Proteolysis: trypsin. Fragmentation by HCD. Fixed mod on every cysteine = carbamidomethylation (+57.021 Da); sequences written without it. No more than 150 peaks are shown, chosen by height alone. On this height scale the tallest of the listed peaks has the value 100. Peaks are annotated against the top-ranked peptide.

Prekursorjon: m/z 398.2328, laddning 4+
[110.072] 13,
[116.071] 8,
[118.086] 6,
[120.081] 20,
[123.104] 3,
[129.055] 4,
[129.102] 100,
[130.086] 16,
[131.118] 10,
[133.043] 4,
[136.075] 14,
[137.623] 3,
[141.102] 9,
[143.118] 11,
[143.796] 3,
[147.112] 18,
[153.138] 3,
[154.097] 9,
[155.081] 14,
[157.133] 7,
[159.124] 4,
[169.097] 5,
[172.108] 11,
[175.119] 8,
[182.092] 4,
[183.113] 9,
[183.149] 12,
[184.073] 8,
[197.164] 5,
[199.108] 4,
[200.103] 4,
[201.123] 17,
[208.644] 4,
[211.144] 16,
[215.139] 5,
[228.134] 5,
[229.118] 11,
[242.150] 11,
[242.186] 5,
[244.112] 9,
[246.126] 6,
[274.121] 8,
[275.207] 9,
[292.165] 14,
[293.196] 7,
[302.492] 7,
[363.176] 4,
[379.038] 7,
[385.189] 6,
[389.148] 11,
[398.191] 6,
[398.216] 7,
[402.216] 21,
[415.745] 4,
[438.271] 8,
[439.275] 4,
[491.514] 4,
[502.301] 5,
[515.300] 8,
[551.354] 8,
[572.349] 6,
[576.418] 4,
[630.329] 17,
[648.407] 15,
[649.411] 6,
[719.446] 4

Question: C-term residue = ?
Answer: K, that is, lysine.

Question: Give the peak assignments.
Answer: y(1) +K 147.112 | y(2) +K 275.207 | y(3) +Y 438.271 | y(4) +L 551.354 | y(5) +P 648.407 | y(6) +A 719.446 | b(2) +KI 242.186 | b(3) +C 402.216 | b(4) +L 515.300 | b(5) +D 630.329 | y(1)-H2O 129.102 | y(1)-NH3 130.086 | y(7)-NH3++ 415.745 | b(3)-NH3 385.189 | int(CLD) 389.148 | int(PLYK) 502.301 | immonium C(cam) 133.043 | immonium Y 136.075 | y(3) isotope 439.275 | y(5) isotope 649.411

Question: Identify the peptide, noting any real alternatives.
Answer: KICLDLQAPLYKK
Certainty: secure
Not ruled out: -